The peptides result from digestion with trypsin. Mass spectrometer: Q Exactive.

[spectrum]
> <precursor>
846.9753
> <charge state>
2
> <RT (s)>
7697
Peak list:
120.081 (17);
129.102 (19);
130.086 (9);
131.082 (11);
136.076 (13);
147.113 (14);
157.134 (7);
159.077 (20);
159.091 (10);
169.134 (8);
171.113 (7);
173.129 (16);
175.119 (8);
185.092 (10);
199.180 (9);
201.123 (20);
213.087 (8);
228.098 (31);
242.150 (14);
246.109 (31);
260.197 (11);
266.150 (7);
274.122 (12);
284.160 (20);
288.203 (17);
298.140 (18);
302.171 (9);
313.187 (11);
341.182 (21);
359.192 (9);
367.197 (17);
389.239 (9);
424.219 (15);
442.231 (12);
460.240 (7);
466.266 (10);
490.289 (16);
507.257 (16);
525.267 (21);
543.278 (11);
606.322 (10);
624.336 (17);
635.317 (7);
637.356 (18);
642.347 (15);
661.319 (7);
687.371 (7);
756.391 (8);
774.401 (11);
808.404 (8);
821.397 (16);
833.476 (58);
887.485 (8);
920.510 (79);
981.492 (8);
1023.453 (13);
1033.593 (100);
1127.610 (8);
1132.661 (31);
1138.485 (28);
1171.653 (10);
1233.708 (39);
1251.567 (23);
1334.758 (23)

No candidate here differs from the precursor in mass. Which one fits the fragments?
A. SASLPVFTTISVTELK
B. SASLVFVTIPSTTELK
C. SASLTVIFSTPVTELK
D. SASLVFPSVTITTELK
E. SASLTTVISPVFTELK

Answer E: SASLTTVISPVFTELK.

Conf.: secure
Peak annotations:
ion	m/z
imm F	120.08
y1-H2O	129.10
y1-NH3	130.09
a2	131.08
y1	147.11
b2	159.08
SL-CO internal	173.13
SP internal	185.09
SL internal	201.12
b3-H2O	228.10
b3	246.11
y2	260.20
SPV-H2O internal	266.15
SPV internal	284.16
SLT internal	302.17
b4-H2O	341.18
b4	359.19
y3	389.24
b5-H2O	442.23
b5	460.24
y4	490.29
b6-H2O	543.28
y5	637.36
b7-H2O	642.35
PVFTEL internal	687.37
y7	833.48
y8	920.51
y9	1033.59
y10	1132.66
y11	1233.71
y12	1334.76
Further peaks fit a co-eluting peptide: DSLQIDSDWTMDIR, 2+, precursor 847.89. Ions: y1 175.12, y2 288.20, y5 635.32, y6 821.40, y8 1023.45, y9 1138.49, y10 1251.57